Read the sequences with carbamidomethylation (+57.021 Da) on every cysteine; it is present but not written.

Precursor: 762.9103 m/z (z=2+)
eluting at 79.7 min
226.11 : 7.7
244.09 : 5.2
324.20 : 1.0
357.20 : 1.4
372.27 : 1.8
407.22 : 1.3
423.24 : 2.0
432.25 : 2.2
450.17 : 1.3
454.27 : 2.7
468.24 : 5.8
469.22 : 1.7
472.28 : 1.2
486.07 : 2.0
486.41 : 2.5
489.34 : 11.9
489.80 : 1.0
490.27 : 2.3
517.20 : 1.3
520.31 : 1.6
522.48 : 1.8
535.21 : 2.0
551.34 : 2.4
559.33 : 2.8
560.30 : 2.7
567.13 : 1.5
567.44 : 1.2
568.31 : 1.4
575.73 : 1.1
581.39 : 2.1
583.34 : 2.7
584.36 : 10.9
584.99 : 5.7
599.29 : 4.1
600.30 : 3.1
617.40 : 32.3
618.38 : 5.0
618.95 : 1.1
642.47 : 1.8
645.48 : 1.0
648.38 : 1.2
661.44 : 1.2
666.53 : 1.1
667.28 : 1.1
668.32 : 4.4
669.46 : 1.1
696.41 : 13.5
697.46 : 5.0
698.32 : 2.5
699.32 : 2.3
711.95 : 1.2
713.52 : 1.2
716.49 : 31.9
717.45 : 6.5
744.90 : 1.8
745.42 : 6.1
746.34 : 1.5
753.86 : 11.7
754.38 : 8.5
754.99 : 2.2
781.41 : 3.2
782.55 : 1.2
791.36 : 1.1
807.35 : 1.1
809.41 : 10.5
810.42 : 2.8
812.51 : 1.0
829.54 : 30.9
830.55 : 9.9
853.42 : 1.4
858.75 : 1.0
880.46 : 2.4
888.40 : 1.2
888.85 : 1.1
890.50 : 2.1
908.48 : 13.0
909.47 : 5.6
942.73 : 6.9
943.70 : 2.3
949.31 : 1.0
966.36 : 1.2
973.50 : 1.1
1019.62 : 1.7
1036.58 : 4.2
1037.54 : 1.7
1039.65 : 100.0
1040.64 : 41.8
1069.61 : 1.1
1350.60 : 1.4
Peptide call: (pyro)-QMDKPILVQGGSLR [99%]
Formula: C66H113N19O20S
Calculated monoisotopic mass: 1523.8130 Da
Error: -4.6 ppm
Explained intensity: 78%
Cleavages seen: 8 of 13
Protein match: Beta-mannosidase (AB1Y20_017481, A0AB34JNF7)
Protein positions: 49-62
Measured neutral mass: 1523.806 Da
Interpreted peaks: 1039.65: y10; 1040.64: y10+i; 617.40: y6; 716.49: y7; 829.54: y8; 696.41: b6; 908.48: b8; 489.34: y5; 753.86: precursor-H2O(2+); 584.36: y11(2+); 809.41: b7; 830.55: y8+i; 226.11: b2-NH3; 942.73: y9; 717.45: y7+i; 468.24: b4-H2O; 909.47: b8+i; 697.46: b6+i; 618.38: y6+i; 668.32: a6; 1036.58: b9; 599.29: y6-H2O; 781.41: a7; 810.42: b7+i; 583.34: b5; 880.46: a8; 943.70: y9+i; 432.25: y4; 890.50: b8-H2O; 1037.54: b9+i

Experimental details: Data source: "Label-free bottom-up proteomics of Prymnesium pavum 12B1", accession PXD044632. Species of origin: Prymnesium parvum. The sample: strain: 12B1; material: lyophilized cell pellet; extract: tryptic peptides (urea/SDS lysate). Enzyme: trypsin. Spectra were acquired by CID fragmentation; the instrument was Orbitrap Fusion. MS2 resolution: low (0.5 m/z tolerance).